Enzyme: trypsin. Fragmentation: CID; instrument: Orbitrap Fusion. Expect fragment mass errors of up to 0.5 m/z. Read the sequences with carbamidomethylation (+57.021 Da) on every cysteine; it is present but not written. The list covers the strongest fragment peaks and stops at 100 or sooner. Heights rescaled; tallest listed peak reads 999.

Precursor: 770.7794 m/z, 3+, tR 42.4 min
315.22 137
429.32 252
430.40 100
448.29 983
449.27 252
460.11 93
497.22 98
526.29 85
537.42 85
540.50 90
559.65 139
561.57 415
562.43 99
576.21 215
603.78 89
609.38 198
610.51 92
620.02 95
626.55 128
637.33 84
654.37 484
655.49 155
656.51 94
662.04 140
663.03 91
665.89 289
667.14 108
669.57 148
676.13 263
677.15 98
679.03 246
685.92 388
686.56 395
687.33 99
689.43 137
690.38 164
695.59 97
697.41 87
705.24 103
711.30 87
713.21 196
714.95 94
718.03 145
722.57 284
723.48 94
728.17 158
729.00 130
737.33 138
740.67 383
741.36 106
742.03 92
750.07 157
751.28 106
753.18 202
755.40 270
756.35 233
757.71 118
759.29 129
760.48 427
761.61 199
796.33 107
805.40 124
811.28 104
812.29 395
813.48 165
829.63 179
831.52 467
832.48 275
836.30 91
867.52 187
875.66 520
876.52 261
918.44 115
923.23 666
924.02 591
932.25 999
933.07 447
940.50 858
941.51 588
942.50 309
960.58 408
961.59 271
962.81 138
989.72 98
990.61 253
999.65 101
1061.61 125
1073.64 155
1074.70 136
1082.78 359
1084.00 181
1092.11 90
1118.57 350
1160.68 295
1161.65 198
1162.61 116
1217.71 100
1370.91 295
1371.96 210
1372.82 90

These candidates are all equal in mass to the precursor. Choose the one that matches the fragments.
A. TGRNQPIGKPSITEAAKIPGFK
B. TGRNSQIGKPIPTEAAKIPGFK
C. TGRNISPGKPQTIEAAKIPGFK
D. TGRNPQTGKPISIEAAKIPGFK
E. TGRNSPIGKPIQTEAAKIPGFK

Select D (TGRNPQTGKPISIEAAKIPGFK). Matched b and y ions by option: 17 for A, 18 for B, 17 for C, 27 for D and 16 for E.

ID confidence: 99%
Peak annotations: {"932.25": "b18^2", "448.29": "y4", "940.50": "b9", "923.23": "b18-H2O^2", "941.51": "b9 13C", "875.66": "b17^2", "654.37": "b6", "831.52": "y8", "760.48": "y7", "960.58": "y9", "812.29": "b8", "685.92": "y13^2", "740.67": "b14^2", "1082.78": "b21^2", "1370.91": "y13", "1160.68": "y11", "832.48": "y8 13C", "961.59": "y9 13C", "755.40": "b7", "676.13": "b13^2", "449.27": "y4 13C", "429.32": "b4", "1371.96": "y13 13C", "761.61": "y7 13C", "1161.65": "y11 13C", "750.07": "y14^2", "655.49": "b6 13C", "1073.64": "y10", "689.43": "y6", "315.22": "b3", "430.40": "b4 13C", "526.29": "b5", "637.33": "b6-NH3 or y12^2"}